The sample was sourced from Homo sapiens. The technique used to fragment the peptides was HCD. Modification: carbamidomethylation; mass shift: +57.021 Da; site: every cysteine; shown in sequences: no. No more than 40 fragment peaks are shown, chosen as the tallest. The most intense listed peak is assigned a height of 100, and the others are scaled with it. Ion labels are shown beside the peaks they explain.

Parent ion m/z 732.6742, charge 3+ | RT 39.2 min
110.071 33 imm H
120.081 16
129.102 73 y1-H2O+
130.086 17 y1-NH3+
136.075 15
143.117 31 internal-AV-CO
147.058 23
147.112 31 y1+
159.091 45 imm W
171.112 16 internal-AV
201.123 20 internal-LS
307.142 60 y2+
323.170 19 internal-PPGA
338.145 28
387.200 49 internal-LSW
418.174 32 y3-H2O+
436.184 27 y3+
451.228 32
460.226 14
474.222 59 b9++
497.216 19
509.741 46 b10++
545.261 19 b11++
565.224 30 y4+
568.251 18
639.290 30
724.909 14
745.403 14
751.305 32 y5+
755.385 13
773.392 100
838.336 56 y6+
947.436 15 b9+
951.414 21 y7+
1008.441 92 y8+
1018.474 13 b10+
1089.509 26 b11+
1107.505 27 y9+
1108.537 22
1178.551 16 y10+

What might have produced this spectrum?
[Carbamyl]-EAHLPPGAMAAVGLSWEECK, secure

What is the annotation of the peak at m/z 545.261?
m/z: 545.261 | Ion: b11++ | Description: the first 11 residues (EAHLPPGAMAA), charge 2+

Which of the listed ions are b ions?
b9, b10 and b11.

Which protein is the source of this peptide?
Fatty acid synthase (FASN, P49327), residues 612 to 631.